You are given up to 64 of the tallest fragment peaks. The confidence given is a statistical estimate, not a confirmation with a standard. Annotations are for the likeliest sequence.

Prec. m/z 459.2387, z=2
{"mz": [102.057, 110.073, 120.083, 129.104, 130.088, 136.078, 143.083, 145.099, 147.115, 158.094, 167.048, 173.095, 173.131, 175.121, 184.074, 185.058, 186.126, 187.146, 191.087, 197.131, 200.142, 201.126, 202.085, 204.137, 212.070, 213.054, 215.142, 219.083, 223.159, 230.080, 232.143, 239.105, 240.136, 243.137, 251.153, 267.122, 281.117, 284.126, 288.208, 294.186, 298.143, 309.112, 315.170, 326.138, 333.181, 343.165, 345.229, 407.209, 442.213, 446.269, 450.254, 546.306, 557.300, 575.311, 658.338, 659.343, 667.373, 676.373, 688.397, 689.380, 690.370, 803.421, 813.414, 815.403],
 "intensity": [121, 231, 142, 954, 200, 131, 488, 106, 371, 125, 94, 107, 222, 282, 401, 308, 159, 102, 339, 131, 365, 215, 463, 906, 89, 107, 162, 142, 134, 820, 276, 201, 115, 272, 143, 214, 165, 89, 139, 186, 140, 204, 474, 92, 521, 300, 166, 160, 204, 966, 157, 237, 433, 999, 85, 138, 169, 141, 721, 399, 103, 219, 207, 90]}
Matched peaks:
y1 +K 147.115
y2 +G 204.137
y3 +E 333.181
y4 +I 446.269
y5 +E 575.311
y6 +L 688.397
y7 +D 803.421
b2 +ND 230.080
b3 +L 343.165
y1-H2O 129.104
y1-NH3 130.088
y2-H2O 186.126
y5-H2O 557.300
b2-H2O 212.070
b2-NH3 213.054
b3-NH3 326.138
a2 202.085
a3 315.170
int LE-CO 215.142
int LE 243.137
immonium E 102.057
ID: NDLEIEGK
Probability correct: 99%
Mods: none
Theoretical neutral mass: 916.4502 Da
Precursor error: +13.8 ppm
Intensity explained: 53%
Bond coverage: 7 of 7
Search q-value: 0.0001
Observed mass: 916.463 Da

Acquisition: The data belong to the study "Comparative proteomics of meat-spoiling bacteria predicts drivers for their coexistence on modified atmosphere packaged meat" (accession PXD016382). Protease: trypsin. Precursors were fragmented using HCD; instrument: Q Exactive HF-X.